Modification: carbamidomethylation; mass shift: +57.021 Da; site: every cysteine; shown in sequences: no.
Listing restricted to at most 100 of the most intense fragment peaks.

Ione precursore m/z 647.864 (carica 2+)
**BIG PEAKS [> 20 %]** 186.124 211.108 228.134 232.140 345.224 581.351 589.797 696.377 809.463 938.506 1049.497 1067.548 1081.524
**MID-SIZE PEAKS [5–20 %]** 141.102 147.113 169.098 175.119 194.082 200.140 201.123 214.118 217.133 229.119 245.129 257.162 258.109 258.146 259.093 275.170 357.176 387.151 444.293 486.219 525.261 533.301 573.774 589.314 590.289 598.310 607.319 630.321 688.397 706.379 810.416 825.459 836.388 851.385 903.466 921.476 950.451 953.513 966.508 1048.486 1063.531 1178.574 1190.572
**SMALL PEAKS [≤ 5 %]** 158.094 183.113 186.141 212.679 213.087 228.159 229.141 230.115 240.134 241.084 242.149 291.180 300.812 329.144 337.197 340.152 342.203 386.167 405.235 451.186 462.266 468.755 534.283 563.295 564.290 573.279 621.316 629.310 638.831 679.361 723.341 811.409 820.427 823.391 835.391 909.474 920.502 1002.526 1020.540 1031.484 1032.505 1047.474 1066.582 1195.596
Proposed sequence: DLLQHVNTVQK (confidence 0.90)
Calculated monoisotopic mass: 1293.7041 Da
Protein's organism: Rattus norvegicus
Measured neutral mass: 1293.713 Da
Fragment assignments: 147.113 [y1]; 275.170 [y2]; 688.397 [y6]; 825.459 [y7]; 953.513 [y8]; 1066.582 [y9]; 229.119 [b2]; 342.203 [b3]; 607.319 [b5]; 706.379 [b6]; 820.427 [b7]; 921.476 [b8]; 1020.540 [b9]; 257.162 [y2-H2O]; 258.146 [y2-NH3]; 468.755 [y8-NH3²⁺]; 211.108 [b2-H2O]; 589.314 [b5-H2O]; 590.289 [b5-NH3]; 903.466 [b8-H2O]; 1002.526 [b9-H2O]; 201.123 [a2]
Probably mixed in: VQEEIDHVIGR, charge 2, m/z 647.84; its peaks: 175.119 [y1]; 228.134 [b2]; 232.140 [y2]; 345.224 [y3]; 357.176 [b3]; 444.293 [y4]; 486.219 [b4]; 581.351 [y5]; 696.377 [y6]; 809.463 [y7]; 851.385 [b7]; 938.506 [y8]; 950.451 [b8]; 1063.531 [b9]; 1067.548 [y9]; 1195.596 [y10]

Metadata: Organism of origin: Rattus norvegicus. Recorded for this sample: strain: Sprague-Dawley; material: liver; treatment: none (standard diet alone); dose: 0 mg/kg body weight; medium: standard diet; time: 12 weeks. Proteolysis was carried out with trypsin. Which instrument and fragmentation? Q Exactive and HCD.